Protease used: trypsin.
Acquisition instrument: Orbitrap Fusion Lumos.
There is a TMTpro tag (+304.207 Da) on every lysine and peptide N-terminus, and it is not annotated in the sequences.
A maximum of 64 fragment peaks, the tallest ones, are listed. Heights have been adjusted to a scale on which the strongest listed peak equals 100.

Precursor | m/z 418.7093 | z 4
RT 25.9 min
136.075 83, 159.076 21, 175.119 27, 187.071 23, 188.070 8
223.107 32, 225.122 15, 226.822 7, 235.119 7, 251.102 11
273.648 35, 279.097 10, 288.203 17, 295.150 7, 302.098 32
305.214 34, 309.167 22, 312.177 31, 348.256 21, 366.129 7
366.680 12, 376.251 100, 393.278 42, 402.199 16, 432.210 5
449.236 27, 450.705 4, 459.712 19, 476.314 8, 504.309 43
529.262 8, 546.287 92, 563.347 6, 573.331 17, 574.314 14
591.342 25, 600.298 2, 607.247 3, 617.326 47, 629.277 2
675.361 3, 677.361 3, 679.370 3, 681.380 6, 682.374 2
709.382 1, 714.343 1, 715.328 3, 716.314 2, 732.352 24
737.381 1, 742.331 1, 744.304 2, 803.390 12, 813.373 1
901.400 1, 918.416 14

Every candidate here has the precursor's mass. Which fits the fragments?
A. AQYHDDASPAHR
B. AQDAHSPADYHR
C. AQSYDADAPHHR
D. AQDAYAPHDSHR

AQSYDADAPHHR, option C.

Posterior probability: 99%
Interpreted peaks: y1 (175.119), y2 (312.177), y3 (449.236), y3++ (225.122), y4 (546.287), y4++ (273.648), y5 (617.326), y5++ (309.167), y6 (732.352), y6++ (366.680), y7 (803.390), y7++ (402.199), y8 (918.416), y8++ (459.712), b1 (376.251), b2 (504.309), b3 (591.342), y2-NH3 (295.150), y3-NH3 (432.210), y4-NH3 (529.262), y5-NH3 (600.298), y6-H2O (714.343), y6-NH3 (715.328), y8-H2O++ (450.705), b3-H2O (573.331), b3-NH3 (574.314), b4-NH3 (737.381), a1 (348.256), a2 (476.314), a3 (563.347), internal-DA-CO (159.076), internal-DA (187.071), internal-SY-CO (223.107), internal-PH (235.119), internal-SY (251.102), internal-YD (279.097), internal-DAD (302.098), internal-SYD (366.129), imm Y (136.075), cleaved tag (305.214)